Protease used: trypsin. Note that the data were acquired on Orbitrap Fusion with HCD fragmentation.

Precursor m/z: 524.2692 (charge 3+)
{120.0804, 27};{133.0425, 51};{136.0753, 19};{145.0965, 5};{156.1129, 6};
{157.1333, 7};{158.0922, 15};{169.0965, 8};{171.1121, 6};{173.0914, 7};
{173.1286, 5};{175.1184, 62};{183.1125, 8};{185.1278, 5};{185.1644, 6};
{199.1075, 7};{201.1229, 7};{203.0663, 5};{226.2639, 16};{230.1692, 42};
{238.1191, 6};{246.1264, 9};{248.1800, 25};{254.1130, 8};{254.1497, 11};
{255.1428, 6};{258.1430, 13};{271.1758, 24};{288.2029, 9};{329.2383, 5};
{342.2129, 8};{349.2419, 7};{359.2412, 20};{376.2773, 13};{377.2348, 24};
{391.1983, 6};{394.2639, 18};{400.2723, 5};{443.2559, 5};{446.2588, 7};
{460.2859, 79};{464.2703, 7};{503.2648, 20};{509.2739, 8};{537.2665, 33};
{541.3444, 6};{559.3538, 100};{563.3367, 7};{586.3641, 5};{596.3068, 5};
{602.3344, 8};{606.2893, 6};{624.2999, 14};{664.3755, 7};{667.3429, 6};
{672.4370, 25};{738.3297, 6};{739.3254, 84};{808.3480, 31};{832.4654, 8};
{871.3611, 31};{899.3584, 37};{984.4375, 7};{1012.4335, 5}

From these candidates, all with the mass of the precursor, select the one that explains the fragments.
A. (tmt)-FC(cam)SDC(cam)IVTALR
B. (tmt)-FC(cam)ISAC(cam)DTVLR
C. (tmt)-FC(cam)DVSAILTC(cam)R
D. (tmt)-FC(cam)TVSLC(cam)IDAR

A, sequence (tmt)-FC(cam)SDC(cam)IVTALR. Matched b and y ions by option: 13 for A, 4 for B, 3 for C and 3 for D.

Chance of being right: 99%
Interpreted peaks: 120.0804: immonium F; 133.0425: immonium C(cam); 145.0965: int TA-CO; 157.1333: int AL-CO; 158.0922: y1-NH3; 173.0914: int TA; 173.1286: int VT-CO; 175.1184: y1; 183.1125: int VT-H2O; 185.1278: int AL; 201.1229: int VT; 203.0663: int SD; 230.1692: tag ion; 271.1758: y2-NH3; 288.2029: y2; 342.2129: y3-NH3; 349.2419: a1; 359.2412: y3; 377.2348: b1; 443.2559: y4-NH3; 460.2859: y4; 509.2739: a2; 537.2665: b2; 541.3444: y5-H2O; 559.3538: y5; 596.3068: a3; 606.2893: b3-H2O; 624.2999: b3; 672.4370: y6; 739.3254: b4; 832.4654: y7; 871.3611: a5; 899.3584: b5; 984.4375: a6; 1012.4335: b6